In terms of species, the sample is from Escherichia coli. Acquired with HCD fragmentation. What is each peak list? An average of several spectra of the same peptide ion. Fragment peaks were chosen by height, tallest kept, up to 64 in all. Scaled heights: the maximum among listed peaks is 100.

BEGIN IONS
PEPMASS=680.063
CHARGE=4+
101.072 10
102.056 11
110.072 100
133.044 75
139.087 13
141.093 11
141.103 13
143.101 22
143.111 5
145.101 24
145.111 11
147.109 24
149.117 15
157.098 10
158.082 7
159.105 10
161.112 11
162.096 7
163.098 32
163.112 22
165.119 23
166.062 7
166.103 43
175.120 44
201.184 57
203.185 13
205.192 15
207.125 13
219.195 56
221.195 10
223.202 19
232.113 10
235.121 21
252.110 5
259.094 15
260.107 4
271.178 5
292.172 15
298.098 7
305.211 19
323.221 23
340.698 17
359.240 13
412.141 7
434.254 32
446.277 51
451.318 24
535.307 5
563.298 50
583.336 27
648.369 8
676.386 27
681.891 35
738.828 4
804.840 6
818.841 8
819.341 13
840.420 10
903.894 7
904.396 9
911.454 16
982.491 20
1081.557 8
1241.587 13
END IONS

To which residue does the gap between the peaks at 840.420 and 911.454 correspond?
Gap: 71.034 | Match: alanine (A) | Residue mass: 71.037

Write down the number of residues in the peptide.
Length: 20 residues.

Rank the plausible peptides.
(itraq8)-EELC(cam)TQC(cam)NHC(cam)VAAC(cam)PHSAIR
Estimated probability: 0.99
Other possibilities: none close

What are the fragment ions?
101.072 imm. Q, 102.056 imm. E, 110.072 imm. H, 133.044 imm. C(cam), 175.120 y1, 271.178 y2-17, 292.172 y5^2+, 305.211 cleaved tag, 340.698 y6^2+, 359.240 y3, 412.141 int. C(cam)NH, 434.254 b1, 446.277 y4, 535.307 a2, 563.298 b2, 583.336 y5, 676.386 b3, 738.828 b9^2+, 818.841 b10^2+, 819.341 b10^2+ 13C, 840.420 y7, 903.894 b12^2+, 904.396 b12^2+ 13C, 911.454 y8, 982.491 y9, 1081.557 y10, 1241.587 y11

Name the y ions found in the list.
y1, y3, y4, y5, y6, y7, y8, y9, y10 and y11.

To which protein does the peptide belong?
Probable pyruvate-flavodoxin oxidoreductase (ydbK, P52647), residues 686 to 705.

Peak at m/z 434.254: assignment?
m/z: 434.254 | Ion: b1 | Description: the first residue (E), charge 1+

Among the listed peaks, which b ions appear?
b1, b2, b3, b9, b10 and b12.